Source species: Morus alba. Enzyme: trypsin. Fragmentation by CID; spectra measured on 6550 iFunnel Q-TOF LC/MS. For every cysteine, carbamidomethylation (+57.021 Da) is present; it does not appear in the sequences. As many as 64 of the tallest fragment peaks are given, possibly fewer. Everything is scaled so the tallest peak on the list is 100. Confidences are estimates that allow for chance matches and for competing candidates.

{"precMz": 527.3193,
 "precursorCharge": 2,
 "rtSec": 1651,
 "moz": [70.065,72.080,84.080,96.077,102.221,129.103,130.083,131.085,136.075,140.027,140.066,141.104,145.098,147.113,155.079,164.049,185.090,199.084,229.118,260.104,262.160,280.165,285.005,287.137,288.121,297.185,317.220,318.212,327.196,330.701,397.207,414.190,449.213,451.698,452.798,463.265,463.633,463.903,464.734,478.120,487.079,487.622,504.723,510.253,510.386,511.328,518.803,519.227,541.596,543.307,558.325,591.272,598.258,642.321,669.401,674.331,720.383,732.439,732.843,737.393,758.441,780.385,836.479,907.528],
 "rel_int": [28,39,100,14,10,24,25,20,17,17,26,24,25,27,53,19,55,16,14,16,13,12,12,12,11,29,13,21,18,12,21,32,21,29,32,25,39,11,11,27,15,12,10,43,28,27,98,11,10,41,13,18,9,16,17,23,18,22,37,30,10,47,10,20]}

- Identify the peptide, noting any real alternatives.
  {"KPATLPEVAK": 0.95}

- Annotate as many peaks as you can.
  84.08 [immonium K-NH3], 518.80 [parent-NH3++], 543.31 [y5], 72.08 [immonium V], 70.07 [immonium P], 511.33 [b5], 147.11 [y1], 463.27 [y9++], 129.10 [y1-H2O], 397.21 [int PEVA], 907.53 [b9], 720.38 [b7-NH3], 317.22 [y3], 280.17 [b3-NH3], 836.48 [b8]

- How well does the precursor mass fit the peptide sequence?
  The m/z calculates to 527.3188, so the error is +1.0 ppm.